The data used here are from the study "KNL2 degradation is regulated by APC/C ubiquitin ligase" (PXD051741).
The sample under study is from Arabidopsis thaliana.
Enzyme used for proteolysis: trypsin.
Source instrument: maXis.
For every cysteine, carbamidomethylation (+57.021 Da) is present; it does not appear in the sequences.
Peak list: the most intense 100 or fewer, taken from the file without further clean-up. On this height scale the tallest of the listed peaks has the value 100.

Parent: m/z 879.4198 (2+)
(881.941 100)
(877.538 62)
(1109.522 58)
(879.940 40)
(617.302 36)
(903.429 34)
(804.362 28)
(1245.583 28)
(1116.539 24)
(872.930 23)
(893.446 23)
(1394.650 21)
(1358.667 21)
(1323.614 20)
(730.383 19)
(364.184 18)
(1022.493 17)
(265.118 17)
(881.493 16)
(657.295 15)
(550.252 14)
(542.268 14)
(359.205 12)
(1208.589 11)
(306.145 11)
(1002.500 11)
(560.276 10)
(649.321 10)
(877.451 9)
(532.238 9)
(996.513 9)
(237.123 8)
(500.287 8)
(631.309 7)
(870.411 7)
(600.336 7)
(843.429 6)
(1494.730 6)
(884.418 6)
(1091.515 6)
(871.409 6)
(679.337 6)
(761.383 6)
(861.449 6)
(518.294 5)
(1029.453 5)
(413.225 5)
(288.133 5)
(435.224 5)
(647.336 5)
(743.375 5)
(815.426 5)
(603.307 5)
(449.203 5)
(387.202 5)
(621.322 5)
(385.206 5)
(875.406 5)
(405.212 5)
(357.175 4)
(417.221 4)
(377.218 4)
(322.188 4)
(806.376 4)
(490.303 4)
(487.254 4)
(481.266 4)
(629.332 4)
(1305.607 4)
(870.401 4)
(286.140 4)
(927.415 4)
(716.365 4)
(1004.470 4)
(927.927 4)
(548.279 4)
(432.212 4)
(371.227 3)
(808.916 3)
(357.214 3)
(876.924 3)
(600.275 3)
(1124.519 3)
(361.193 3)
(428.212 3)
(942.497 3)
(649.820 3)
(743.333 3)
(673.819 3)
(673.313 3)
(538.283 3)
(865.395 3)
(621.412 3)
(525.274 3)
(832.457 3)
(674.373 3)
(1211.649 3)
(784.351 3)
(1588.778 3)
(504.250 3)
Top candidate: TYVADVSEYLGSNSPR (confidence 0.99)
PTMs: none
Chemical formula: C76H116N20O28
Cleavages seen: 11 of 15
Observed mass: 1756.825 Da
Residues the ladder does not order: T1-Y2, S12-N13, S14-R16
Explained peaks:
a2 237.123
b2 265.118
internal VAD 286.140
y3 359.205
b3 364.184
internal VADV 385.206
b4 435.224
internal YVAD 449.203
b5-H2O 532.238
y5-H2O 542.268
b5 550.252
y5 560.276
y6-NH3 600.275
y6 617.302
a6 621.322
b6-H2O 631.309
b6 649.321
y7 730.383
b8 865.395
precursor-H2O^2+ 870.411
y8 893.446
y9-H2O 1004.470
y9 1022.493
y10-H2O 1091.515
y10 1109.522
y11 1208.589
y12-H2O 1305.607
y12 1323.614
y13 1394.650